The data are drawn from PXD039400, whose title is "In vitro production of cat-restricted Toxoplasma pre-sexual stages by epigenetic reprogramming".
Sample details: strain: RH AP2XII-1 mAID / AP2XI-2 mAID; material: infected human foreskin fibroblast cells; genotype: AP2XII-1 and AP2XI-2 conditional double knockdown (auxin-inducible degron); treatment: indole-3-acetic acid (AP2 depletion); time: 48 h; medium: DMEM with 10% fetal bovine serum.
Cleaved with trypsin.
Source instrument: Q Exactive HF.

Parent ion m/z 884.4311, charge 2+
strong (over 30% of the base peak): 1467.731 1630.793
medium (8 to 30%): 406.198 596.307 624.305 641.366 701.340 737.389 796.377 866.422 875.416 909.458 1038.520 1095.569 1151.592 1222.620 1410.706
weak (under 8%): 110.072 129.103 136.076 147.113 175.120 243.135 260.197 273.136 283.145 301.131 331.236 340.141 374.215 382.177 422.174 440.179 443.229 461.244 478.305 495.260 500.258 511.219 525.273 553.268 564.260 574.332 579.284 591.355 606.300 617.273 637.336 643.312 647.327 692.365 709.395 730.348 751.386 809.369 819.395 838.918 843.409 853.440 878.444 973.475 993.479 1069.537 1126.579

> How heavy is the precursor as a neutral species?
Using (m/z − 1.00728) × 2, the mass is 1766.848 Da.

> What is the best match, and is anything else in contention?
HYGSTALELC[Carbamidomethyl]YVAAGR (near certain)

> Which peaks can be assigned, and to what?
H immonium at 110.072 | Y immonium at 136.076 | y1 at 175.120 | int LE at 243.135 | a2 at 273.136 | b2 at 301.131 | b3-H2O at 340.141 | y4 at 374.215 | b6 at 617.273 | b7 at 730.348 | y7 at 796.377 | precursor-H2O++ at 875.416 | y8 at 909.458 | y10 at 1151.592 | y11 at 1222.620 | y13 at 1410.706 | y14 at 1467.731 | y15 at 1630.793